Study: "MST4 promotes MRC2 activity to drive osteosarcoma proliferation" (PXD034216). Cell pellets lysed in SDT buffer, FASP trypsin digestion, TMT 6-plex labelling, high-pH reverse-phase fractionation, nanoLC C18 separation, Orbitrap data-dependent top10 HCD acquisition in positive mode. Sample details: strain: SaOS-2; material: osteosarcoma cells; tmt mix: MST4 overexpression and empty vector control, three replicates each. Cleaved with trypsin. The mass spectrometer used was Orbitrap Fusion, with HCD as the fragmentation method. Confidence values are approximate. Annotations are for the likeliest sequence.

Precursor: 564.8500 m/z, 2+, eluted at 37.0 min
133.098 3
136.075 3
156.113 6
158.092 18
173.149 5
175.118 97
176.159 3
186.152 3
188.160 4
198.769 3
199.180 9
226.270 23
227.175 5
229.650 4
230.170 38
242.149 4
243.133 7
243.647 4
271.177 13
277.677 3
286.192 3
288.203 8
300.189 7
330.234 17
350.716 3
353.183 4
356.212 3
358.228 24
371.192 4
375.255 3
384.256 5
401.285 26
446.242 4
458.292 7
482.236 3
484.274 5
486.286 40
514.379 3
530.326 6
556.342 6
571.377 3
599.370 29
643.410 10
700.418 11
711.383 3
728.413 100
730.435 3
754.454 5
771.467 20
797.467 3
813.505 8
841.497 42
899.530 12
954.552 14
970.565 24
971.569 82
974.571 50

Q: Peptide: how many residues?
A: Its length is 7 residues.

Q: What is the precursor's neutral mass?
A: A neutral mass of 1127.685 Da follows from (m/z − 1.00728) × 2.

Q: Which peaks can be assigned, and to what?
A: y1+ at 175.118 | y2+ at 288.203 | y3+ at 401.285 | y4+ at 530.326 | y5+ at 643.410 | y6+ at 771.467 | b1+ at 358.228 | b2+ at 486.286 | b3+ at 599.370 | b4+ at 728.413 | b5+ at 841.497 | y1-NH3+ at 158.092 | y2-NH3+ at 271.177 | y3-NH3+ at 384.256 | b4-NH3+ at 711.383 | a1+ at 330.234 | a2+ at 458.292 | a3+ at 571.377 | a4+ at 700.418 | a5+ at 813.505 | p-NH3++ at 556.342 | int(LI-CO) at 199.180 | int(LI) at 227.175 | int(QL) at 242.149 | int(LE) at 243.133 | int(QLE-H2O) at 353.183 | int(QLE) at 371.192 | int(QLEL) at 484.274 | intact tag at 230.170

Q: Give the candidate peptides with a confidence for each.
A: (+229.16)-QQLELIR
Assignment confidence: 0.99